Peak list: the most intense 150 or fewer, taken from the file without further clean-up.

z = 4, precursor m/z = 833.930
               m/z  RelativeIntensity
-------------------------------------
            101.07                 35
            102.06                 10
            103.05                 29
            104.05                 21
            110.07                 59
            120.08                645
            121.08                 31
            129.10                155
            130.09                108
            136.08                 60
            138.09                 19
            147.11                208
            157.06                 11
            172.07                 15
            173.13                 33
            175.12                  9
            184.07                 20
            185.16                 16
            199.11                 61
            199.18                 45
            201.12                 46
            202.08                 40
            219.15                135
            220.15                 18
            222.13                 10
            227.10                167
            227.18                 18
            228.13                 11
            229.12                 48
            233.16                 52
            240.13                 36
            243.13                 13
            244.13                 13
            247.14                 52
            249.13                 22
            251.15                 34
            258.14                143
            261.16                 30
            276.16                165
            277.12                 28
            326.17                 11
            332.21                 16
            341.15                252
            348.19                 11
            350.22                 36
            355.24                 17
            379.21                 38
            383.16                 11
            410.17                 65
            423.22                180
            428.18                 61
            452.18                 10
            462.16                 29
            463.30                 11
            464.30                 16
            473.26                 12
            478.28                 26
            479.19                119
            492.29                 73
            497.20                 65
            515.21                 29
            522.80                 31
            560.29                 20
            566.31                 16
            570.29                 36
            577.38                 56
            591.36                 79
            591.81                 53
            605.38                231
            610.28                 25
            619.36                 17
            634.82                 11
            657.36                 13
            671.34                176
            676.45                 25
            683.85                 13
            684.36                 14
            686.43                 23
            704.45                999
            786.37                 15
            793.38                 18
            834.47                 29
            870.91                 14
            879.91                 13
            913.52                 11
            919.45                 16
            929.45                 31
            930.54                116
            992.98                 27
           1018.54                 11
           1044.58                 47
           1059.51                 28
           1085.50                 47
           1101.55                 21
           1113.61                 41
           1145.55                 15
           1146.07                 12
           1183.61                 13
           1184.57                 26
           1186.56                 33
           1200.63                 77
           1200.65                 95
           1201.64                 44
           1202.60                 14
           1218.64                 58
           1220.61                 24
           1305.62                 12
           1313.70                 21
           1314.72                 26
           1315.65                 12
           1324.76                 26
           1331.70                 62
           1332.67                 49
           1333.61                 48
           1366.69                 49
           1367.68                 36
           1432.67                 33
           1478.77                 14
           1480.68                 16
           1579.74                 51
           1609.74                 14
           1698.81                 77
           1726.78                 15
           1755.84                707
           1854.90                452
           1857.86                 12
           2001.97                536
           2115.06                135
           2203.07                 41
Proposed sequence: ILQHLVPENSSLFVGNSMPIRDVDTFFEK
Est. probability: 99%
PTMs: none
Calculated mass: 3331.6911 Da
Intensity explained: 82%
Backbone bonds with an ion: 20 of 28
Assignments: 147.11 -> y1+, 276.16 -> y2+, 423.22 -> y3+, 570.29 -> y4+, 671.34 -> y5+, 786.37 -> y6+, 1366.69 -> y11+, 683.85 -> y11++, 1698.81 -> y14+, 1755.84 -> y15+, 1854.90 -> y16+, 2001.97 -> y17+, 2115.06 -> y18+, 1101.55 -> y19++, 227.18 -> b2+, 355.24 -> b3+, 492.29 -> b4+, 605.38 -> b5+, 704.45 -> b6+, 930.54 -> b8+, 1044.58 -> b9+, 522.80 -> b9++, 566.31 -> b10++, 1218.64 -> b11+, 1331.70 -> b24++, 129.10 -> y1-H2O+, 130.09 -> y1-NH3+, 258.14 -> y2-H2O+, 919.45 -> y16-NH3++, 992.98 -> y17-NH3++, 686.43 -> b6-H2O+, 913.52 -> b8-NH3+, 1113.61 -> b10-H2O+, 1200.63 -> b11-H2O+, 1313.70 -> b12-H2O+, 1314.72 -> b12-NH3+, 657.36 -> b12-H2O++, 199.18 -> a2+, 464.30 -> a4+, 577.38 -> a5+, 676.45 -> a6+, 172.07 -> int GN, 173.13 -> int SL-CO, 184.07 -> int NS-H2O, 199.11 -> int PE-CO, 201.12 -> int SL, 202.08 -> int NS, 219.15 -> int FV-CO, 227.10 -> int PE, 233.16 -> int LF-CO, 247.14 -> int FV, 249.13 -> int TF, 251.15 -> int HL, 261.16 -> int LF, 277.12 -> int FE, 341.15 -> int PEN, 348.19 -> int SLF, 350.22 -> int HLV, 379.21 -> int LQH, 428.18 -> int PENS, 478.28 -> int QHLV, 515.21 -> int PENSS, 101.07 -> imm(Q), 102.06 -> imm(E), 104.05 -> imm(M), 110.07 -> imm(H), 120.08 -> imm(F), 121.08 -> imm(F) isotope, 220.15 -> int FV-CO isotope, 684.36 -> y11++ isotope, 1201.64 -> b11-H2O+ isotope

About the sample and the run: The sample analysed here came from Bacillus subtilis subsp. subtilis str. 168. Enzyme: trypsin. Measured on Q Exactive.